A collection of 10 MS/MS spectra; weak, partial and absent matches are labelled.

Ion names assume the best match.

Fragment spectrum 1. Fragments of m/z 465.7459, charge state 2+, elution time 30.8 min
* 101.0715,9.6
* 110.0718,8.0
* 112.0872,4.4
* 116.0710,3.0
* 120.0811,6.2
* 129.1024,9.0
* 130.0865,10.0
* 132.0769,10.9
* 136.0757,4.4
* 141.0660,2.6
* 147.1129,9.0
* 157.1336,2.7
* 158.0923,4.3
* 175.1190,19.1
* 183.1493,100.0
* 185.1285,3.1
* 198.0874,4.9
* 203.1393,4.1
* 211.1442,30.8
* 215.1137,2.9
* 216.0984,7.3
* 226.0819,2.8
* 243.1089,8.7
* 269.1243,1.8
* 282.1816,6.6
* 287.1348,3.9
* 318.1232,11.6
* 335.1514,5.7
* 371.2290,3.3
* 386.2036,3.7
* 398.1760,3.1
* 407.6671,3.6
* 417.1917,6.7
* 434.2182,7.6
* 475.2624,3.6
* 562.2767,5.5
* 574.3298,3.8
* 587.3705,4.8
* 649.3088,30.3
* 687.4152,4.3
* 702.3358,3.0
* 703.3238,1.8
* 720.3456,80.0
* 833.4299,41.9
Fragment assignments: 175.1190 (y1), 335.1514 (y2), 434.2182 (y3), 562.2767 (y4), 649.3088 (y5), 720.3456 (y6), 833.4299 (y7), 211.1442 (b2), 282.1816 (b3), 158.0923 (y1-NH3), 318.1232 (y2-NH3), 417.1917 (y3-NH3), 702.3358 (y6-H2O), 703.3238 (y6-NH3), 183.1493 (a2), 157.1336 (int(LA-CO)), 185.1285 (int(LA)), 198.0874 (int(SQ-H2O)), 216.0984 (int(SQ)), 269.1243 (int(ASQ-H2O)), 287.1348 (int(ASQ)), 386.2036 (int(ASQV)), 101.0715 (Q immonium), 112.0872 (R-NH3 immonium)
Sequence: PLASQVC[+57.0215]R (confidence 0.99)

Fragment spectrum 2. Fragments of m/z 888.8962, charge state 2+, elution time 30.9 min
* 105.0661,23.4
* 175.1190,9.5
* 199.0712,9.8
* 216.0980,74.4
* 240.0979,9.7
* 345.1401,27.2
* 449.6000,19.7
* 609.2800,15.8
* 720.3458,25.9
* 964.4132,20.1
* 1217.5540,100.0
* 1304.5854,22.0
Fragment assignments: 175.1190 (y1), 720.3458 (y6), 964.4132 (y8), 1217.5540 (y11), 609.2800 (y11++), 1304.5854 (y12), 216.0980 (b2), 345.1401 (b3), 199.0712 (b2-NH3)
Sequence: SQEQSPGVEDANC[+57.0215]VTR (confidence 0.90)

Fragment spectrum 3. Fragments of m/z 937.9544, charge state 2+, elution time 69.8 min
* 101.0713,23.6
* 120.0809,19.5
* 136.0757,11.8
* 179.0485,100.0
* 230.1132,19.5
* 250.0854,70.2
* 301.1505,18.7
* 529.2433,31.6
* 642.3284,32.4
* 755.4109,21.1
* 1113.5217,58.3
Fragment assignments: 179.0485 (y1), 250.0854 (y2), 529.2433 (b5), 642.3284 (b6), 755.4109 (b7), 1113.5217 (b10), 230.1132 (int(TQ)), 301.1505 (int(TQA)), 101.0713 (Q immonium)
Sequence: IPC[+57.0215]SALLQDDITQAVAC[+57.0215] (confidence 0.90)

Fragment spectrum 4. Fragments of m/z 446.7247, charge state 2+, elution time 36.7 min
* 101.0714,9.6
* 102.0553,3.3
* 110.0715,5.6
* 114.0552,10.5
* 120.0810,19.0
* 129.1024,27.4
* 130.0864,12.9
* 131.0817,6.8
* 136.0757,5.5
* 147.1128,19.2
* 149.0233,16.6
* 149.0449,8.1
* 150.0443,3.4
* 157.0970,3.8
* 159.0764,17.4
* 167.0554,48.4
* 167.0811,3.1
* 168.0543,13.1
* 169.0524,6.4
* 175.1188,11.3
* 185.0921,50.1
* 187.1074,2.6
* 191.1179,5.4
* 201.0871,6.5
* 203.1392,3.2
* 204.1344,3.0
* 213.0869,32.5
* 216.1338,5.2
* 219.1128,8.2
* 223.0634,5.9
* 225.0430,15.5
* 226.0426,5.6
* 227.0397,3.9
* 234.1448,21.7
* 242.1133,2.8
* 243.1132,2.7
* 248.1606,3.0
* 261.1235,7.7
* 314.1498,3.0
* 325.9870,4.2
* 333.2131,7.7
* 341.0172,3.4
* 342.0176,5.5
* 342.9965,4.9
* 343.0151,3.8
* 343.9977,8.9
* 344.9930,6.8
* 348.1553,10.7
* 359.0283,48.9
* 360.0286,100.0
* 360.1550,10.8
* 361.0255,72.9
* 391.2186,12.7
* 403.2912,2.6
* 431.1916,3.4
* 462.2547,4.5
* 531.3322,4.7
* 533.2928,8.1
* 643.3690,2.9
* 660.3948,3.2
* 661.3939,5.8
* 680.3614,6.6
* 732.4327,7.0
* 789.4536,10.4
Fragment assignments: 147.1128 (y1), 234.1448 (y2), 333.2131 (y3), 462.2547 (y4), 533.2928 (y5), 680.3614 (y6), 213.0869 (b2), 360.1550 (b3), 431.1916 (b4), 129.1024 (y1-H2O), 130.0864 (y1-NH3), 216.1338 (y2-H2O), 185.0921 (a2), 348.1553 (int(FAE)), 102.0553 (E immonium), 120.0810 (F immonium)
Sequence: [+26.0157]-ADFAEVSK (confidence 0.85)

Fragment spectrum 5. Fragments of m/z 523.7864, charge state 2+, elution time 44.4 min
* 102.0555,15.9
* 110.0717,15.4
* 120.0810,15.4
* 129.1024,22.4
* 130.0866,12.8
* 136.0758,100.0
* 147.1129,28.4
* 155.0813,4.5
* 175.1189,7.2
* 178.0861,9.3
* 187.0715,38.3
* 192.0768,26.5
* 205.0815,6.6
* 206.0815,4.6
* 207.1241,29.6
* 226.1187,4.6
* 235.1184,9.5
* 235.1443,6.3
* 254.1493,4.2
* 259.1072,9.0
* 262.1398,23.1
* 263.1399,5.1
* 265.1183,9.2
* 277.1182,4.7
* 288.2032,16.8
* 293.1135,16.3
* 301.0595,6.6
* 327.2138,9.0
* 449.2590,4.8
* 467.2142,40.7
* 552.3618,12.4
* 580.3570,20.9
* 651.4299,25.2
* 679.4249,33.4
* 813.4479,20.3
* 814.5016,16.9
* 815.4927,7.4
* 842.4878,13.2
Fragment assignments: 205.0815 (y2), 467.2142 (y4), 327.2138 (b3), 580.3570 (b6), 679.4249 (b7), 842.4878 (b8), 187.0715 (y2-H2O), 552.3618 (a6), 651.4299 (a7), 254.1493 (int(PGV)), 102.0555 (E immonium), 136.0758 (Y immonium)
Sequence: GLRPGVVYEG (confidence 0.65)

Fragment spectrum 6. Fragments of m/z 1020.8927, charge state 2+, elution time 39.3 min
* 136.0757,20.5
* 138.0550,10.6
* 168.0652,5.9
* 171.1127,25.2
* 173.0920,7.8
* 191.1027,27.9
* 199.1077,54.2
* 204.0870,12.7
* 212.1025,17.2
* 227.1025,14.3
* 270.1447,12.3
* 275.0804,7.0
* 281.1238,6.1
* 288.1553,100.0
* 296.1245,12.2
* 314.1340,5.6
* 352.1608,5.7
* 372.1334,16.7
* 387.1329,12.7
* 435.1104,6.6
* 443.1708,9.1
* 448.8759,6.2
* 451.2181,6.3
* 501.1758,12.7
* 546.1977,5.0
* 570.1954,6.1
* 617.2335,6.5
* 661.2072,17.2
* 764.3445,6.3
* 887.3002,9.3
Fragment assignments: 191.1027 (y2), 288.1553 (y3), 451.2181 (y4), 764.3445 (y7), 546.1977 (b5), 617.2335 (b6), 173.0920 (y2-H2O), 270.1447 (y3-H2O), 171.1127 (int(PT-CO)), 199.1077 (int(PT)), 212.1025 (int(PN)), 227.1025 (int(PE)), 275.0804 (int(NC[+57.0215])), 296.1245 (int(PES-H2O)), 314.1340 (int(PES)), 372.1334 (int(PNC[+57.0215])), 387.1329 (int(PEC[+57.0215])), 435.1104 (int(C[+57.0215]NC[+57.0215])), 443.1708 (int(PNC[+57.0215]A)), 501.1758 (int(PEC[+57.0215]N)), 661.2072 (int(PEC[+57.0215]NC[+57.0215])), 136.0757 (Y immonium)
Sequence: SSPNC[+57.0215]APEC[+57.0215]NC[+57.0215]PESYPTA (confidence 0.90)

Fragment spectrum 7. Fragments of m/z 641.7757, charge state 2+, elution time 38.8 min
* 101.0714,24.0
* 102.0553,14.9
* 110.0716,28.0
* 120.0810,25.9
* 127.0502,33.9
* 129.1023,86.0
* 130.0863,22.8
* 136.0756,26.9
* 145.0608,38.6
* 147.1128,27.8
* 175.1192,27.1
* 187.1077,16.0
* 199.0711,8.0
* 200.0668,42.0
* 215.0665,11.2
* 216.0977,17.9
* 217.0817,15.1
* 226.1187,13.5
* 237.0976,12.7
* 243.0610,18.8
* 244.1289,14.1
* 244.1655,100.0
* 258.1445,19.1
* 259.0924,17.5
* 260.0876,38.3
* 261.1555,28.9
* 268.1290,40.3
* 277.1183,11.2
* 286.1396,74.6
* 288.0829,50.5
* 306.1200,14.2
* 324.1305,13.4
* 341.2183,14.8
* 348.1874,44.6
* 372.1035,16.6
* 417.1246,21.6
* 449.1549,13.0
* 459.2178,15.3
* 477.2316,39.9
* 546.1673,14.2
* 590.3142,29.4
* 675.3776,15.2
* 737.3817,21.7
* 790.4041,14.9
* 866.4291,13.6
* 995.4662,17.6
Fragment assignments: 147.1128 (y1), 261.1555 (y2), 348.1874 (y3), 477.2316 (y4), 590.3142 (y5), 737.3817 (y6), 866.4291 (y7), 995.4662 (y8), 288.0829 (b2), 417.1246 (b3), 546.1673 (b4), 129.1023 (y1-H2O), 130.0863 (y1-NH3), 244.1289 (y2-NH3), 459.2178 (y4-H2O), 145.0608 (a1), 260.0876 (a2), 102.0553 (E immonium), 120.0810 (F immonium)
Sequence: [+57.0215]-DDEEFIESNK (confidence 0.70)

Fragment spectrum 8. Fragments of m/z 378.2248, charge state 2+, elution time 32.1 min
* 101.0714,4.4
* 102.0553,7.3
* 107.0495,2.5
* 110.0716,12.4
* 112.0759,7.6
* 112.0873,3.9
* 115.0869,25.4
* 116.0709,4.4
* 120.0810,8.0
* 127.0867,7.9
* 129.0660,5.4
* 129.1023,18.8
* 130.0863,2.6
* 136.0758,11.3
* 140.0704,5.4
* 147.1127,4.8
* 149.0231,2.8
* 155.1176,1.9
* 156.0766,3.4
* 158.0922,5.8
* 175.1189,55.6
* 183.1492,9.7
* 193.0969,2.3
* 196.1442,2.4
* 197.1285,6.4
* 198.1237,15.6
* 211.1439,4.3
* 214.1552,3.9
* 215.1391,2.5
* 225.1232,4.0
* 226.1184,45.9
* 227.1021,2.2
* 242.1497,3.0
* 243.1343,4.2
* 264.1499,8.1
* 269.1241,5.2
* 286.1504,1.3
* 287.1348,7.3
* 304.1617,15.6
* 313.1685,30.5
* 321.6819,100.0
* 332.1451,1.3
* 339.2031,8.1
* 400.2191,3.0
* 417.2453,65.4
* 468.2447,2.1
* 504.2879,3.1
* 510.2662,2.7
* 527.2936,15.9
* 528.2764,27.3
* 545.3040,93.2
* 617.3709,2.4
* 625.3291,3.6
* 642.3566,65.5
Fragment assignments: 175.1189 (y1), 417.2453 (y3), 545.3040 (y5), 642.3566 (y6), 321.6819 (y6++), 211.1439 (b2), 339.2031 (b4), 468.2447 (b5), 158.0922 (y1-NH3), 400.2191 (y3-NH3), 528.2764 (y5-NH3), 625.3291 (y6-NH3), 313.1685 (y6-NH3++), 183.1492 (a2), 101.0714 (int(GA-CO)), 129.0660 (int(GA)), 215.1391 (int(Q[+0.9840]L-CO)), 226.1184 (int(PGA)), 243.1343 (int(Q[+0.9840]L)), 112.0873 (R-NH3 immonium)
Sequence: LPGAQ[+0.9840]LR (confidence 0.95)

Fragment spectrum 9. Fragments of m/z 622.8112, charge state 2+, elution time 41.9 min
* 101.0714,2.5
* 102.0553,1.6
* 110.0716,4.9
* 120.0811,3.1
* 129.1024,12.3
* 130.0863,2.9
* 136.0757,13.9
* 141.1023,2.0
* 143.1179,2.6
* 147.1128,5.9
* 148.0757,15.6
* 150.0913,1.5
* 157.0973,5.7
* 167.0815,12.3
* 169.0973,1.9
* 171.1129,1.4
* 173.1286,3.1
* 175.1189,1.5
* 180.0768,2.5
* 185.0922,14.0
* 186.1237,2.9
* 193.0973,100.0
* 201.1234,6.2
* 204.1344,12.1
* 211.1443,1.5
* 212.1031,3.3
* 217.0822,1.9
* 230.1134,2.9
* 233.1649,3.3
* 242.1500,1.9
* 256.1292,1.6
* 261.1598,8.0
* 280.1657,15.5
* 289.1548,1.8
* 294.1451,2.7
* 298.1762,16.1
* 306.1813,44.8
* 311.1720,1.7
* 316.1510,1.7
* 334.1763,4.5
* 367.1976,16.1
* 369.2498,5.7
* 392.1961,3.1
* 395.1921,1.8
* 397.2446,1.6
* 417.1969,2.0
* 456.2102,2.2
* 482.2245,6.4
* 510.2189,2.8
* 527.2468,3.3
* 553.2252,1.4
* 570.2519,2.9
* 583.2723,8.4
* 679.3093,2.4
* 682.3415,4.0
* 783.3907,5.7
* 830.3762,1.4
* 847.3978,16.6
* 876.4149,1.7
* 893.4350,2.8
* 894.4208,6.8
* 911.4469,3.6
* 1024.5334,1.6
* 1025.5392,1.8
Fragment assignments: 147.1128 (y1), 204.1344 (y2), 367.1976 (y3), 482.2245 (y4), 583.2723 (y5), 682.3415 (y6), 783.3907 (y7), 392.1961 (y7++), 911.4469 (y8), 1024.5334 (y9), 334.1763 (b2), 129.1024 (y1-H2O), 130.0863 (y1-NH3), 186.1237 (y2-H2O), 893.4350 (y8-H2O), 894.4208 (y8-NH3), 193.0973 (a1), 306.1813 (a2), 173.1286 (int(TV-CO)), 201.1234 (int(TV)), 212.1031 (int(QT-H2O)), 217.0822 (int(TD)), 230.1134 (int(QT)), 242.1500 (int(LQ)), 316.1510 (int(VTD)), 417.1969 (int(TVTD)), 101.0714 (Q immonium), 136.0757 (Y immonium), 1025.5392 (y9 M+1)
Sequence: [+57.0215]-YLQTVTDYGK (confidence 0.85)

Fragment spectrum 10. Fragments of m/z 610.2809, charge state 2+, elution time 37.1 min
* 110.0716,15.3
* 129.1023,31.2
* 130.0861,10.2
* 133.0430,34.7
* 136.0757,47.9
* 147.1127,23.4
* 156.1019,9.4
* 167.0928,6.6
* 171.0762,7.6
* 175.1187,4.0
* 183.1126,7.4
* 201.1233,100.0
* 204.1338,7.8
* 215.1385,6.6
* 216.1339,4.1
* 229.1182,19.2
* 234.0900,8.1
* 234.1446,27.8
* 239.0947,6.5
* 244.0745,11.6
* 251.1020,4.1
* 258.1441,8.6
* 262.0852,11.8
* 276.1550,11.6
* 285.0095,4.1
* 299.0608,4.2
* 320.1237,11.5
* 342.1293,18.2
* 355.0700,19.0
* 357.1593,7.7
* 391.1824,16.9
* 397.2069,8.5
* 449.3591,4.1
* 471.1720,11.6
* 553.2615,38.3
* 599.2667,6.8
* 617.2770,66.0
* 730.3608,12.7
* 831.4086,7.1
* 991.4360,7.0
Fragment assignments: 147.1127 (y1), 276.1550 (y2), 391.1824 (y3), 617.2770 (y5), 730.3608 (y6), 831.4086 (y7), 991.4360 (y8), 229.1182 (b2), 129.1023 (y1-H2O), 130.0861 (y1-NH3), 258.1441 (y2-H2O), 599.2667 (y5-H2O), 201.1233 (a2), 215.1385 (int(TL)), 234.0900 (int(C[+57.0215]T-CO)), 244.0745 (int(C[+57.0215]T-H2O)), 262.0852 (int(C[+57.0215]T)), 342.1293 (int(PED)), 471.1720 (int(PEDE)), 133.0430 (C(cam) immonium)
Sequence: DIC[+57.0215]TLPEDEK (confidence 0.99)

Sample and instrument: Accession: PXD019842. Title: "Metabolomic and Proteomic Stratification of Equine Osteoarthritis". Organism: Equus caballus. Protein digestion was performed with trypsin. The instrument used was Q Exactive.